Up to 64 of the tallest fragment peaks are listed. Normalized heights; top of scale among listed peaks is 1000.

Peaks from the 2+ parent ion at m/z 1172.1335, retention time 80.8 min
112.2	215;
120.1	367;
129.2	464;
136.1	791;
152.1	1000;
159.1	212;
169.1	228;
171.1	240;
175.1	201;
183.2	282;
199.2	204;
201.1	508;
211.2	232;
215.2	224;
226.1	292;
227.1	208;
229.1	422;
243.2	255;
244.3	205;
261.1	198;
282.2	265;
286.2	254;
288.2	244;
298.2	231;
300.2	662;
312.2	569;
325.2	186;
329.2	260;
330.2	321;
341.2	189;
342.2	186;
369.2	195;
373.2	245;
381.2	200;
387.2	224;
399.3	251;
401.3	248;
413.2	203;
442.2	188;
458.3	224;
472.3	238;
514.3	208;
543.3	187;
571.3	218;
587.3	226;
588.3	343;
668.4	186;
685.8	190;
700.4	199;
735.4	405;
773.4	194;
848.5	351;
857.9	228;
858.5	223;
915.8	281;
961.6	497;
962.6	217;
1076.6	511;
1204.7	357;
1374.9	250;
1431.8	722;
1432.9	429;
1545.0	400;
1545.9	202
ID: EVAVDDGILGGLKDILFGTTGPR
Estimated probability: 99%
Theoretical neutral mass: 2342.2482 Da; Precursor error: +1.8 ppm; Matched intensity: 50%; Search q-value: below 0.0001; Residues whose order the peaks leave open: E1-V2, D6-I8, G11-L12, G18-T20, G21-P22
Annotation:
immonium F 120.1
y1 175.1
a2 201.1
b2-H2O 211.2
b2 229.1
b3-H2O 282.2
b3 300.2
y3-NH3 312.2
y3 329.2
b4-H2O 381.2
b4 399.3
y4-NH3 413.2
b5 514.3
y6-NH3 571.3
y6 588.3
b7-H2O 668.4
y7 735.4
y8 848.5
y18++ 915.8
y9 961.6
y9 isotope 962.6
y10 1076.6
y11 1204.7
y13 1374.9
y14 1431.8
y14 isotope 1432.9
y15 1545.0
y15 isotope 1545.9

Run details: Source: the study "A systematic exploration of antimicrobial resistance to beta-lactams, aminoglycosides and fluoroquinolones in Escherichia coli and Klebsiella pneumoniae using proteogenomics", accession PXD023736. Organism: Escherichia coli. Recorded for this sample: material: cell pellet; medium: Mueller-Hinton II broth; time: overnight culture. Peptides were generated by digestion with trypsin. Fragmentation was carried out by HCD, with Orbitrap Fusion Lumos as the instrument. Fragment m/z values are accurate only to about 0.5.